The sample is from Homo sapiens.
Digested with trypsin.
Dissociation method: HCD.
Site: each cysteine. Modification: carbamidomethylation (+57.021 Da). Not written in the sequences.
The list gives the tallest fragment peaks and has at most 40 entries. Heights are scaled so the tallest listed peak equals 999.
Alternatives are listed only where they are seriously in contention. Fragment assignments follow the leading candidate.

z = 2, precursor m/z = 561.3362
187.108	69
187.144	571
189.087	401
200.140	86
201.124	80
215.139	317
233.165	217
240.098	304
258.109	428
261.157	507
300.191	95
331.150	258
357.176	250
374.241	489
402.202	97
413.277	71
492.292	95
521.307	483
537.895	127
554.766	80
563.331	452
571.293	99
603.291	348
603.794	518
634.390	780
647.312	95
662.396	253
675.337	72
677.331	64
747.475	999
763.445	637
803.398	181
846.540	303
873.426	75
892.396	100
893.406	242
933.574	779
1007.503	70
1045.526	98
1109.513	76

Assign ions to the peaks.
261.157  y2 +NK
374.241  y3 +L
521.307  y4 +F
634.390  y5 +L
747.475  y6 +I
846.540  y7 +V
933.574  y8 +S
189.087  b2 +ST
258.109  b3-H2O
357.176  b4-H2O
187.108  int SV
300.191  int SVI
413.277  int SVIL

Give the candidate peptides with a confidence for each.
STSVILFLNK
Conf.: 0.99
Could also be: none in contention

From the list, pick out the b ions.
b2.

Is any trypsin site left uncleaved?
Missed cleavages: none.